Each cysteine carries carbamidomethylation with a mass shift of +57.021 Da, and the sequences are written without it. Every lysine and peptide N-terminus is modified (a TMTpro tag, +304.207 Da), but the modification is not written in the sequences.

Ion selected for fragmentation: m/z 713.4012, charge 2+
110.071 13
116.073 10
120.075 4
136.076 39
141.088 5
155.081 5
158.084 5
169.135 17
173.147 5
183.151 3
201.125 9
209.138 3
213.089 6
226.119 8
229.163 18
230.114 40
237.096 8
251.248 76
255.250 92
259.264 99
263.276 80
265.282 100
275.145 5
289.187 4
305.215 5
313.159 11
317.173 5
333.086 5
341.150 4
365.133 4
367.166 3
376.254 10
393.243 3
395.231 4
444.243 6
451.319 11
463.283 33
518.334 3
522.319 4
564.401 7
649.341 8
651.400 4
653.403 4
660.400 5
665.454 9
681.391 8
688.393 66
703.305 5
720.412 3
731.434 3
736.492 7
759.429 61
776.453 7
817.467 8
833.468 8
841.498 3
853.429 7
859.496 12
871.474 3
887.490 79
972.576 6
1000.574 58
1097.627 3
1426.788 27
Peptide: ASPQAQLPVPN
Confidence in the match: 0.99
Theoretical neutral mass: 1424.7948 Da; Precursor error: -4.9 ppm; Backbone bonds with an ion: 8 of 10; Precursor neutral mass: 1424.788 Da; Order taken from the database: P3-Q4, P10-N11
Fragment assignments: y2 230.11, b1 376.25, b2 463.28, b4 688.39, b5 759.43, b6 887.49, b7 1000.57, b8 1097.63, y2-NH3 213.09, a4 660.40, a5 731.43, a6 859.50, a7 972.58, whole tag 305.22

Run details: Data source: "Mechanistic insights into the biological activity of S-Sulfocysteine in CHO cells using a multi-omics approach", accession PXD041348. organism=Cricetulus griseus. Recorded for this sample: run type: fraction series; strain: CHO-K1 GS; material: cells; extract: tryptic peptides, high pH reversed-phase fraction; fraction: fraction 2. The proteins had been digested by trypsin. Mass spectrometer used: timsTOF Pro.